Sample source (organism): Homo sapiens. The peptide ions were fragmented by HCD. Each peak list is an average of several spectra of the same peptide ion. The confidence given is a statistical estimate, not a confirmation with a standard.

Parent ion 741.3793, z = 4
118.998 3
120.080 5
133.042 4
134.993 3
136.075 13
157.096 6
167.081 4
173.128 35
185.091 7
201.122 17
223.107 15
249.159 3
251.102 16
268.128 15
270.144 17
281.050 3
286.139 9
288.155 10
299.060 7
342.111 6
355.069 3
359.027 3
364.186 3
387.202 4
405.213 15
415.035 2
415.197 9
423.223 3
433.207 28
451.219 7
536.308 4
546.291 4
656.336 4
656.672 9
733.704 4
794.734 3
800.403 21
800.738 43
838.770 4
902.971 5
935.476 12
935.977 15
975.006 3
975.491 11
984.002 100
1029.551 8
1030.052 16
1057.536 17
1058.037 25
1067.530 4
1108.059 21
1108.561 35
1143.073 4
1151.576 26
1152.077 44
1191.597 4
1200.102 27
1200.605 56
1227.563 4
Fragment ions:
ion	m/z
imm. F	120.080
imm. C(cam)	133.042
imm. Y	136.075
internal PS-CO	157.096
internal PS-H2O	167.081
a2	173.128
internal PS	185.091
b2	201.122
internal SY-CO	223.107
internal SY	251.102
internal PST-H2O	268.128
b3-H2O	270.144
internal PST	286.139
b3	288.155
y2	342.111
internal LSY	364.186
a4	423.223
b4-H2O	433.207
b4	451.219
b5-H2O	546.291
y16^3+	656.336
y16^3+ 13C	656.672
y20^3+	800.403
y20^3+ 13C	800.738
y15^2+	935.476
y15^2+ 13C	935.977
y16-NH3^2+	975.491
y16^2+	984.002
y17^2+	1057.536
y17^2+ 13C	1058.037
y9	1067.530
y18^2+	1108.059
y18^2+ 13C	1108.561
y19-NH3^2+	1143.073
y19^2+	1151.576
y19^2+ 13C	1152.077
y20-NH3^2+	1191.597
y20^2+	1200.102
y20^2+ 13C	1200.605
y10	1227.563
Proposed peptides:
1. SLSYIPSTFPPLRYLC[+57.0215]SGSRPLKC[+57.0215]Y: 0.99
Modified residues: carbamidomethylation on C16 and carbamidomethylation on C24 | Molecular formula: C135H208N34O37S2 | Theoretical neutral mass: 2961.4881 Da | Explained intensity: 87% | Bond coverage: 12 of 24 | Species: Homo sapiens | Stretches of unproven order: S1-L2, P11-L15, S17-K23, C24-Y25